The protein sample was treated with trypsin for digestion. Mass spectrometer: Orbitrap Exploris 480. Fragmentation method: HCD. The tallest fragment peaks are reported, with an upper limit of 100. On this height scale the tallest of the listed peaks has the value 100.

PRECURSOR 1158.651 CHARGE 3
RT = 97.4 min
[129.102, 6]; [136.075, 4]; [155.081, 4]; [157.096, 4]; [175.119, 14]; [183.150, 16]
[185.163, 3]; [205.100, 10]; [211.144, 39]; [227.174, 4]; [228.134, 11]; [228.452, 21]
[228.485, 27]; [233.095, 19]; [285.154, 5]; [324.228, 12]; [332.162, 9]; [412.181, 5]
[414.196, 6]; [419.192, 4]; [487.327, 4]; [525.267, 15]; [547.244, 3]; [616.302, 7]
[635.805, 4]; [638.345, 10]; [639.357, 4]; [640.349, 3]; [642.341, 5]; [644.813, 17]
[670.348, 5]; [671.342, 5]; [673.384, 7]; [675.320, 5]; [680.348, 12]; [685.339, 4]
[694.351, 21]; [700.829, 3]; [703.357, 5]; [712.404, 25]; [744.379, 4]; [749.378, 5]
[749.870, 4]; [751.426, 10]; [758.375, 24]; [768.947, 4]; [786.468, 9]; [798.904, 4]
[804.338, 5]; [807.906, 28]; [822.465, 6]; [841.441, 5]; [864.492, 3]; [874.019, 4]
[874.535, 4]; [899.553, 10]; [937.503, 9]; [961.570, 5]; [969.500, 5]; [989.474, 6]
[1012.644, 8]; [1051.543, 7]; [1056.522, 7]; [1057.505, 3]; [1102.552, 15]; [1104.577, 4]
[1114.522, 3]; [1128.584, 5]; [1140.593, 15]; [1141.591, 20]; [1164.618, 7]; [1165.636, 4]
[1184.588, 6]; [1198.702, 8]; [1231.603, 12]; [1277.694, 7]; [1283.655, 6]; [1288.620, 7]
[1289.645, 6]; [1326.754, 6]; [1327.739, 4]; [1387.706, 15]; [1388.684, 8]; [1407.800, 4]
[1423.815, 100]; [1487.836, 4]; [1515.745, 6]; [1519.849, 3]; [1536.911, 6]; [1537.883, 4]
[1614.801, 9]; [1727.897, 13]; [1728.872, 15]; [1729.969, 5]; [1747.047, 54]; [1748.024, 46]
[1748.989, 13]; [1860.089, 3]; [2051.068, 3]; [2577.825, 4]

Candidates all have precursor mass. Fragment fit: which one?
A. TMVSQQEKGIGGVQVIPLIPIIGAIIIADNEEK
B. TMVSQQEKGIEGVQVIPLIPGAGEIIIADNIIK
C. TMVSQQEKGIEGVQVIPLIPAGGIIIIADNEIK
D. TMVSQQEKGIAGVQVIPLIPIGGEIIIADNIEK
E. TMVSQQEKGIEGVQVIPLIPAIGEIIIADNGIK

B, i.e. TMVSQQEKGIEGVQVIPLIPGAGEIIIADNIIK.

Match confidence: 99%
Assigned peaks:
* 129.102 = y1-H2O
* 155.081 = PG internal
* 157.096 = GV internal
* 183.150 = IP-CO internal
* 205.100 = a2
* 211.144 = IP internal
* 227.174 = LI internal
* 228.134 = VQ internal
* 233.095 = b2
* 285.154 = GVQ internal
* 324.228 = IPL internal
* 332.162 = b3
* 412.181 = PGAGE internal
* 414.196 = EGVQ internal
* 419.192 = b4
* 487.327 = y4
* 525.267 = PGAGEI internal
* 547.244 = b5
* 616.302 = b11^2
* 635.805 = b12-H2O^2
* 644.813 = b12^2
* 673.384 = y6
* 675.320 = b6
* 685.339 = b13-H2O^2
* 694.351 = b13^2
* 712.404 = y14^2
* 749.378 = b14-H2O^2
* 749.870 = b14-NH3^2
* 758.375 = b14^2
* 768.947 = y15^2
* 786.468 = y7
* 798.904 = b15-H2O^2
* 807.906 = b15^2
* 874.019 = y17^2
* 899.553 = y8
* 989.474 = b9
* 1012.644 = y9
* 1102.552 = b10
* 1198.702 = y11
* 1231.603 = b11
* 1288.620 = b12
* 1326.754 = y13
* 1387.706 = b13
* 1423.815 = y14
* 1515.745 = b14
* 1519.849 = y15-NH3
* 1536.911 = y15
* 1614.801 = b15
* 1727.897 = b16
* 1747.047 = y17
* 1860.089 = y18